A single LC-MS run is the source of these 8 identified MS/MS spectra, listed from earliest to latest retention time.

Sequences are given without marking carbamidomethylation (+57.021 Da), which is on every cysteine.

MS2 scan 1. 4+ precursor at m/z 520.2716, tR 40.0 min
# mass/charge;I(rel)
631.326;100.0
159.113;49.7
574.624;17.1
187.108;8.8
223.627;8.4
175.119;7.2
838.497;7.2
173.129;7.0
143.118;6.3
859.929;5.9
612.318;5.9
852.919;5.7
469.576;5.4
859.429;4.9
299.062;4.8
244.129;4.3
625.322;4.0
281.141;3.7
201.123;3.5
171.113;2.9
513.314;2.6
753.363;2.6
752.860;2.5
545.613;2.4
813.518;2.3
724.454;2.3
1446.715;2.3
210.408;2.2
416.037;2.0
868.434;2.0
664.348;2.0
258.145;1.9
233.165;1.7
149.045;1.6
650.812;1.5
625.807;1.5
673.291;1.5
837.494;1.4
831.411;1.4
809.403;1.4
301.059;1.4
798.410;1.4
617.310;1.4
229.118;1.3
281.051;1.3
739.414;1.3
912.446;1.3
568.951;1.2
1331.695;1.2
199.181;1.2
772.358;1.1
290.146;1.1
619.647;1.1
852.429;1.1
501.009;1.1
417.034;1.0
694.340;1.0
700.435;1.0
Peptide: SVGLSLDRVNFTVEDRDR
Confidence in the match: almost certain
Lower-ranked matches: none
Modified residues: none | Precursor error: +1.0 ppm | Intensity explained: 79% | Protein's organism: Cupriavidus necator
Labelled peaks: {"175.119": "y1", "290.146": "y2", "223.627": "y3²⁺", "281.141": "y4²⁺", "625.807": "y10²⁺", "469.576": "y11³⁺", "545.613": "y13³⁺", "574.624": "y14³⁺", "612.318": "y15³⁺", "631.326": "y16³⁺", "664.348": "y17³⁺", "187.108": "b2", "244.129": "b3", "673.291": "y5-NH3", "772.358": "y6-NH3", "752.860": "y12-NH3²⁺", "809.403": "y13-NH3²⁺", "852.429": "y14-H2O²⁺", "852.919": "y14-NH3²⁺", "159.113": "a2", "143.118": "internal GL-CO", "171.113": "internal GL", "173.129": "internal LS-CO", "201.123": "internal LS", "229.118": "internal LD", "258.145": "internal GLS", "753.363": "y12-NH3²⁺+i"}

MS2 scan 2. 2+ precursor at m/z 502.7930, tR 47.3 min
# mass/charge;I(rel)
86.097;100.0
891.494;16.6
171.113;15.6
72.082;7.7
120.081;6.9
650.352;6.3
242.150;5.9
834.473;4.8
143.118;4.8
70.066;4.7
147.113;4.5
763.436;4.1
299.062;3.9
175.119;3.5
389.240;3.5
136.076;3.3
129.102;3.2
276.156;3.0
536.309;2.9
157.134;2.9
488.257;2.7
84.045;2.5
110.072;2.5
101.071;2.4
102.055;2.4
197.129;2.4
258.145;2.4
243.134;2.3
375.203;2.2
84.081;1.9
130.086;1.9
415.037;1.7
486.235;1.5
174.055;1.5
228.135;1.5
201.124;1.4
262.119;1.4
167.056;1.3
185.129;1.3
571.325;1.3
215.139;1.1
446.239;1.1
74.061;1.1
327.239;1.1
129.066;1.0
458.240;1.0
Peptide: IGALNFLEK
Confidence in the match: highly likely
Lower-ranked matches: none
Modified residues: none | Precursor error: +1.2 ppm | Intensity explained: 83%
Labelled peaks: {"147.113": "y1", "276.156": "y2", "389.240": "y3", "536.309": "y4", "650.352": "y5", "763.436": "y6", "834.473": "y7", "891.494": "y8", "171.113": "b2", "242.150": "b3", "129.102": "y1-H2O", "130.086": "y1-NH3", "258.145": "y2-H2O", "143.118": "a2", "101.071": "internal GA-CO", "129.066": "internal GA", "157.134": "internal AL-CO", "185.129": "internal AL", "215.139": "internal LE-CO", "228.135": "internal LN", "243.134": "internal LE", "262.119": "internal NF", "375.203": "internal LNF", "446.239": "internal ALNF", "84.045": "imm(E-H2O)", "84.081": "imm(K-NH3)", "86.097": "imm(L/I)", "102.055": "imm(E)", "120.081": "imm(F)"}

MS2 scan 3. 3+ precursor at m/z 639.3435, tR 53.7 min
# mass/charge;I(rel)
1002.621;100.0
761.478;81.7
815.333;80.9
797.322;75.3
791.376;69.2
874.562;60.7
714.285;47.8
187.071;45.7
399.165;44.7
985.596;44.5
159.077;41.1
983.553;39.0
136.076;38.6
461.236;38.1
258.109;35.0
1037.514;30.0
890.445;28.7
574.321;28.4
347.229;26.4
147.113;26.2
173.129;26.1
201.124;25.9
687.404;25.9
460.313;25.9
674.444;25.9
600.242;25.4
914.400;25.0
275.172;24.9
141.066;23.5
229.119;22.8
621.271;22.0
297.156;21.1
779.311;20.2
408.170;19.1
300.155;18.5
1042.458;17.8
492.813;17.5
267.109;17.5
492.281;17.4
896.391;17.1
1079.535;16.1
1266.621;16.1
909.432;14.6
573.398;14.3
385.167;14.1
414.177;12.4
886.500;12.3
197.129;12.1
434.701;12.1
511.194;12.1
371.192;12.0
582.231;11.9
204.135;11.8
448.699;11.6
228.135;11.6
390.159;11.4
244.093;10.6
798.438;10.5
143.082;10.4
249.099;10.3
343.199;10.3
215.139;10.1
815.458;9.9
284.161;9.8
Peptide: EHFDANTVQLSTLLSIK
Confidence in the match: almost certain
Lower-ranked matches: none
Modified residues: none | Precursor error: +1.9 ppm | Intensity explained: 60% | Protein's organism: Cupriavidus necator
Labelled peaks: {"147.113": "y1", "347.229": "y3", "460.313": "y4", "573.398": "y5", "674.444": "y6", "761.478": "y7", "874.562": "y8", "1002.621": "y9", "267.109": "b2", "414.177": "b3", "600.242": "b5", "714.285": "b6", "815.333": "b7", "408.170": "b7²⁺", "914.400": "b8", "1042.458": "b9", "985.596": "y9-NH3", "492.813": "y9-H2O²⁺", "249.099": "b2-H2O", "511.194": "b4-H2O", "582.231": "b5-H2O", "797.322": "b7-H2O", "399.165": "b7-H2O²⁺", "896.391": "b8-H2O", "448.699": "b8-H2O²⁺", "159.077": "internal DA-CO", "173.129": "internal TV-CO", "187.071": "internal DA", "197.129": "internal TL-H2O", "201.124": "internal TV", "215.139": "internal TL", "228.135": "internal VQ"}

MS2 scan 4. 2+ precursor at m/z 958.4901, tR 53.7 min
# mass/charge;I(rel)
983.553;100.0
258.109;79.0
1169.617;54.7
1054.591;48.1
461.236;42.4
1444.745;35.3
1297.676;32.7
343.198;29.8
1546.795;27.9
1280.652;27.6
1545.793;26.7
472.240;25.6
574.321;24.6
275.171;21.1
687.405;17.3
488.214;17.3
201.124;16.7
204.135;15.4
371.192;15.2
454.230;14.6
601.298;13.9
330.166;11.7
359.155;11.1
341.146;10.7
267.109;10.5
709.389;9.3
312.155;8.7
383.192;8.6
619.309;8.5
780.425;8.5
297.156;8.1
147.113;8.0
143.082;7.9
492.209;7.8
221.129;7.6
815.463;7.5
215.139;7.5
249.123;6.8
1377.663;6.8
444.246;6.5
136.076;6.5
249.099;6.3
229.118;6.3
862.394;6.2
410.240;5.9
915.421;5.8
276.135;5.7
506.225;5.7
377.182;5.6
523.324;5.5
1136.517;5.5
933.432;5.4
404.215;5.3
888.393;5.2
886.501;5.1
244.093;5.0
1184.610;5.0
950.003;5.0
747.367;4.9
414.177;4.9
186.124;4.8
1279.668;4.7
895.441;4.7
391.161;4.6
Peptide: AADITFQDAPAQLLGEAGK
Confidence in the match: almost certain
Lower-ranked matches: none
Modified residues: none | Precursor error: -1.6 ppm | Intensity explained: 87% | Protein's organism: Cupriavidus necator
Labelled peaks: {"147.113": "y1", "204.135": "y2", "275.171": "y3", "404.215": "y4", "461.236": "y5", "574.321": "y6", "687.405": "y7", "815.463": "y8", "886.501": "y9", "983.553": "y10", "1054.591": "y11", "1169.617": "y12", "1297.676": "y13", "1444.745": "y14", "1545.793": "y15", "143.082": "b2", "258.109": "b3", "371.192": "b4", "472.240": "b5", "619.309": "b6", "747.367": "b7", "862.394": "b8", "933.432": "b9", "186.124": "y2-H2O", "1279.668": "y13-H2O", "1280.652": "y13-NH3", "454.230": "b5-H2O", "601.298": "b6-H2O", "915.421": "b9-H2O", "343.198": "a4", "444.246": "a5", "201.124": "internal DI-CO", "215.139": "internal IT", "221.129": "internal TF-CO", "229.118": "internal DI", "244.093": "internal QD", "249.123": "internal TF", "276.135": "internal FQ", "297.156": "internal PAQ", "312.155": "internal DIT-H2O", "330.166": "internal DIT", "377.182": "internal TFQ", "391.161": "internal FQD", "410.240": "internal PAQL", "492.209": "internal TFQD", "523.324": "internal PAQLL", "1546.795": "y15+i"}

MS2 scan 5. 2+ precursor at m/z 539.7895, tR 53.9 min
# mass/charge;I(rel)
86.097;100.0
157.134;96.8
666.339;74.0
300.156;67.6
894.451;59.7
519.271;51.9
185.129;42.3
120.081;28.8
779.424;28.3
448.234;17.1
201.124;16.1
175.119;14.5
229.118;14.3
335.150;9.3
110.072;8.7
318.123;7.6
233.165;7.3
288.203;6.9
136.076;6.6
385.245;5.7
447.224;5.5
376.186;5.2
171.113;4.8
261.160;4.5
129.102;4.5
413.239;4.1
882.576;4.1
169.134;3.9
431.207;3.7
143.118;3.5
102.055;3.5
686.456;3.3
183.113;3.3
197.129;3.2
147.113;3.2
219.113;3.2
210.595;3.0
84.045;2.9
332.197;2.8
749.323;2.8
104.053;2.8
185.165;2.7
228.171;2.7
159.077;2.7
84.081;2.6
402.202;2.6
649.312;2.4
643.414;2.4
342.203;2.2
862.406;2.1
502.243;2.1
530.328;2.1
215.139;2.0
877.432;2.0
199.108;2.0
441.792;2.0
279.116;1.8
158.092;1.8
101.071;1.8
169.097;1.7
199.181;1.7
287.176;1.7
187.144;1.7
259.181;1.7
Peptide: ALDLFALCR
Confidence in the match: almost certain
Lower-ranked matches: none
Modified residues: only the fixed ones | Precursor error: +0.3 ppm | Intensity explained: 86% | Protein's organism: Cupriavidus necator
Labelled peaks: {"175.119": "y1", "335.150": "y2", "448.234": "y3", "519.271": "y4", "666.339": "y5", "779.424": "y6", "894.451": "y7", "185.129": "b2", "300.156": "b3", "413.239": "b4", "158.092": "y1-NH3", "318.123": "y2-NH3", "431.207": "y3-NH3", "502.243": "y4-NH3", "649.312": "y5-NH3", "877.432": "y7-NH3", "157.134": "a2", "385.245": "a4", "201.124": "internal LD-CO", "219.113": "internal FA", "229.118": "internal LD", "233.165": "internal LF-CO", "261.160": "internal LF", "332.197": "internal LFA", "342.203": "internal LDL", "376.186": "internal DLF", "447.224": "internal DLFA", "86.097": "imm(L/I)", "120.081": "imm(F)"}

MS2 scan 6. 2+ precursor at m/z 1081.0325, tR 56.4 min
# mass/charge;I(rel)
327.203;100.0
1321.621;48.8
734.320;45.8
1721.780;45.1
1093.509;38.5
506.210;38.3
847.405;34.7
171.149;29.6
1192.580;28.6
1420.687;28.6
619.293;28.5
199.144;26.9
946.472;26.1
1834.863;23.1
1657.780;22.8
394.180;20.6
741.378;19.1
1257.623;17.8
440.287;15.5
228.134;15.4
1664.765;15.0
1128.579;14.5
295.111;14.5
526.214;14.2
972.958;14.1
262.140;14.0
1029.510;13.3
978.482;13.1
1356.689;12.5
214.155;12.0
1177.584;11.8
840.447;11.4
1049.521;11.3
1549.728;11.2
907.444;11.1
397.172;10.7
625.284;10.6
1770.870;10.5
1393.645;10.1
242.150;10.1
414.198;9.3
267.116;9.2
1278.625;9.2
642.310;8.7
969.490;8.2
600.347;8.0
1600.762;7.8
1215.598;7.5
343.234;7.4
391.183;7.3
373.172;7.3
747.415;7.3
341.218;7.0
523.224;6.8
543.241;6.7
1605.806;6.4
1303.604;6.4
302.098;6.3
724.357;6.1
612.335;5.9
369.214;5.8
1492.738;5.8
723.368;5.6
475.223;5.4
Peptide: VVQLGDEVEVM(+15.99)VLDIDEDK
Confidence in the match: almost certain
Lower-ranked matches: none
Modified residues: oxidation on M11 | Precursor error: -0.2 ppm | Intensity explained: 80% | Protein's organism: Cupriavidus necator
Labelled peaks: {"262.140": "y2", "391.183": "y3", "506.210": "y4", "619.293": "y5", "734.320": "y6", "847.405": "y7", "946.472": "y8", "1093.509": "y9", "1192.580": "y10", "1321.621": "y11", "1420.687": "y12", "1549.728": "y13", "1664.765": "y14", "1721.780": "y15", "1834.863": "y16", "199.144": "b2", "327.203": "b3", "440.287": "b4", "612.335": "b6", "741.378": "b7", "840.447": "b8", "969.490": "b9", "1215.598": "b11", "1770.870": "b16", "373.172": "y3-H2O", "1029.510": "y9-CH4SO", "1128.579": "y10-CH4SO", "1257.623": "y11-CH4SO", "1303.604": "y11-H2O", "1356.689": "y12-CH4SO", "1600.762": "y14-CH4SO", "1657.780": "y15-CH4SO", "972.958": "y17-H2O²⁺", "723.368": "b7-H2O", "724.357": "b7-NH3", "171.149": "a2", "214.155": "internal QL-CO", "228.134": "internal VQ", "242.150": "internal QL", "302.098": "internal GDE", "341.218": "internal VQL", "414.198": "internal QLGD", "475.223": "internal VEVM(+15.99)"}

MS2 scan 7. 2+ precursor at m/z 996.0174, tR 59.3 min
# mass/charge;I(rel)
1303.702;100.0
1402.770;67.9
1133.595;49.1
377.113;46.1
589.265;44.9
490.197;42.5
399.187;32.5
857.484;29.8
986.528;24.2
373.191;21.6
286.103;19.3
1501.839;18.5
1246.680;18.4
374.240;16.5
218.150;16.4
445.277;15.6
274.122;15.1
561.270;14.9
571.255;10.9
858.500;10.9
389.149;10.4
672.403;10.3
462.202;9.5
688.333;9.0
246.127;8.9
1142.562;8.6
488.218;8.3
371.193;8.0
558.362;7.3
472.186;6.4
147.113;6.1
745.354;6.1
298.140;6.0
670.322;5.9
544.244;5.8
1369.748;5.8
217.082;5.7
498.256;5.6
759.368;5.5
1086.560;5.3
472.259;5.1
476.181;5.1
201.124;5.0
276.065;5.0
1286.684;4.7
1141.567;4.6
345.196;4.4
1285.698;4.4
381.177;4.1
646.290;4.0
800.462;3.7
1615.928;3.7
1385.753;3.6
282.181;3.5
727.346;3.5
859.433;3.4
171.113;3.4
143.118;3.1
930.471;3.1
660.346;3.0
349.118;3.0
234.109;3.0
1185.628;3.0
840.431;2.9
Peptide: TDCLVVGLFEGQNLAGVAK
Confidence in the match: almost certain
Lower-ranked matches: none
Modified residues: only the fixed ones | Precursor error: +0.4 ppm | Intensity explained: 81% | Protein's organism: Cupriavidus necator
Labelled peaks: {"147.113": "y1", "218.150": "y2", "374.240": "y4", "445.277": "y5", "558.362": "y6", "672.403": "y7", "800.462": "y8", "857.484": "y9", "986.528": "y10", "1133.595": "y11", "1246.680": "y12", "1303.702": "y13", "1402.770": "y14", "1501.839": "y15", "217.082": "b2", "377.113": "b3", "490.197": "b4", "589.265": "b5", "688.333": "b6", "745.354": "b7", "201.124": "y2-NH3", "1285.698": "y13-H2O", "1286.684": "y13-NH3", "1385.753": "y14-NH3", "472.186": "b4-H2O", "571.255": "b5-H2O", "670.322": "b6-H2O", "727.346": "b7-H2O", "840.431": "b8-H2O", "349.118": "a3", "462.202": "a4", "561.270": "a5", "143.118": "internal GL-CO", "171.113": "internal GL", "246.127": "internal CL-CO", "274.122": "internal CL", "276.065": "internal DC", "373.191": "internal CLV", "389.149": "internal DCL", "472.259": "internal CLVV", "488.218": "internal DCLV"}

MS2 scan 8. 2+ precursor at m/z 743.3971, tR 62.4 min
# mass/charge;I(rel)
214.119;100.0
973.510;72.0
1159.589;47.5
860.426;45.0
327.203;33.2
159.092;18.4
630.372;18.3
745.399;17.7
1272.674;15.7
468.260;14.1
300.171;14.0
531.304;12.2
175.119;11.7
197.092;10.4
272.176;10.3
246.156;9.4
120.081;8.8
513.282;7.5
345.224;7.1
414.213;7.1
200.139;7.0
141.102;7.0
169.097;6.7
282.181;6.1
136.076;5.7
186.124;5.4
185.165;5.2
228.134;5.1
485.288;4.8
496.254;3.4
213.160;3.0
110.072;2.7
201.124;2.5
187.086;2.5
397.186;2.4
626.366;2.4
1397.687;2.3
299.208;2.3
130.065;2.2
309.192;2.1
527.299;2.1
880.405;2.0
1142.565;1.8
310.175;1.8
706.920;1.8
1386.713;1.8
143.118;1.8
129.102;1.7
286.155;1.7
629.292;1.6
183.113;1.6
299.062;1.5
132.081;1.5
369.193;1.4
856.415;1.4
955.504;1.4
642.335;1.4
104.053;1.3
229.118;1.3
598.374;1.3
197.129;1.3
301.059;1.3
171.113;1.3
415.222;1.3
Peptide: VNLWLDDVWVAR
Confidence in the match: almost certain
Lower-ranked matches: none
Modified residues: none | Precursor error: +1.4 ppm | Intensity explained: 85% | Protein's organism: Cupriavidus necator
Labelled peaks: {"175.119": "y1", "246.156": "y2", "345.224": "y3", "531.304": "y4", "630.372": "y5", "745.399": "y6", "860.426": "y7", "973.510": "y8", "1159.589": "y9", "1272.674": "y10", "1386.713": "y11", "214.119": "b2", "327.203": "b3", "513.282": "b4", "626.366": "b5", "856.415": "b7", "1142.565": "y9-NH3", "197.092": "b2-NH3", "309.192": "b3-H2O", "310.175": "b3-NH3", "496.254": "b4-NH3", "186.124": "a2", "299.208": "a3", "485.288": "a4", "598.374": "a5", "143.118": "internal VA-CO", "171.113": "internal VA", "200.139": "internal NL-CO", "201.124": "internal LD-CO", "228.134": "internal NL", "229.118": "internal LD", "272.176": "internal LW-CO", "286.155": "internal VW", "300.171": "internal LW", "414.213": "internal NLW", "527.299": "internal NLWL", "159.092": "imm(W)"}

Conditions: The analysed material came from Cupriavidus necator H16. Experimental condition: strain: H16 (DSM 428); genome: GCA_000009285.2; material: whole cells; setting: chemostat steady state; medium: minimal medium, ammonium limitation (fructose carbon source); dilution rate: 0.25 per hour. Enzyme: trypsin. Tandem mass spectra were obtained on Q Exactive HF by means of HCD fragmentation.